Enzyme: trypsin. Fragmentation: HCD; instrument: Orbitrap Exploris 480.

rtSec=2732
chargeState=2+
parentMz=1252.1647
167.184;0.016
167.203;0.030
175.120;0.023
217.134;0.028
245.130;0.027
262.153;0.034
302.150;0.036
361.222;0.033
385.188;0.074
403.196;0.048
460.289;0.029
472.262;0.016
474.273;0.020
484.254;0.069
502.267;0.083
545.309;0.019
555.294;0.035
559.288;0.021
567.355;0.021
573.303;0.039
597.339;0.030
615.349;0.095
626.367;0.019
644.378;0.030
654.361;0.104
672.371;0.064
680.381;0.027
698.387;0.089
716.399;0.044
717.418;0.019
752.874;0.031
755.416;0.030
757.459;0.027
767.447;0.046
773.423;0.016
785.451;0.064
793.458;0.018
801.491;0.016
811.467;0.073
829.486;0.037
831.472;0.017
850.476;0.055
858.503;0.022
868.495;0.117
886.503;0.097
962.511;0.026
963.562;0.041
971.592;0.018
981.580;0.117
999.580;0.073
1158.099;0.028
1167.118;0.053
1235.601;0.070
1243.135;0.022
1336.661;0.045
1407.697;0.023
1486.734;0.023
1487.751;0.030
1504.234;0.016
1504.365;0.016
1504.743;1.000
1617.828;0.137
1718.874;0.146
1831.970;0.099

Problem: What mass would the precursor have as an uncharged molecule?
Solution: 2502.315 Da, from (m/z − 1.00728) × 2.

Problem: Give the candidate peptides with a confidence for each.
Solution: GLPFGTVLTLPATGSEMNSGLVVSR [high]

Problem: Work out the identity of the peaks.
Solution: 175.12 = y1 | 262.15 = y2 | 361.22 = y3 | 460.29 = y4 | 717.42 = y7 | 831.47 = y8 | 962.51 = y9 | 1235.60 = y12 | 1336.66 = y13 | 1407.70 = y14 | 1504.74 = y15 | 752.87 = y15^2 | 1617.83 = y16 | 1718.87 = y17 | 1831.97 = y18 | 1167.12 = y23^2 | 472.26 = b5 | 573.30 = b6 | 672.37 = b7 | 785.45 = b8 | 886.50 = b9 | 999.58 = b10 | 1486.73 = y15-H2O | 1158.10 = y23-H2O^2 | 555.29 = b6-H2O | 654.36 = b7-H2O | 767.45 = b8-H2O | 868.50 = b9-H2O | 981.58 = b10-H2O | 545.31 = a6 | 644.38 = a7 | 757.46 = a8 | 971.59 = a10 | 1243.14 = precursor-H2O^2 | 217.13 = int PF-CO | 245.13 = int PF | 302.15 = int PFG | 403.20 = int PFGT | 502.27 = int PFGTV | 615.35 = int PFGTVL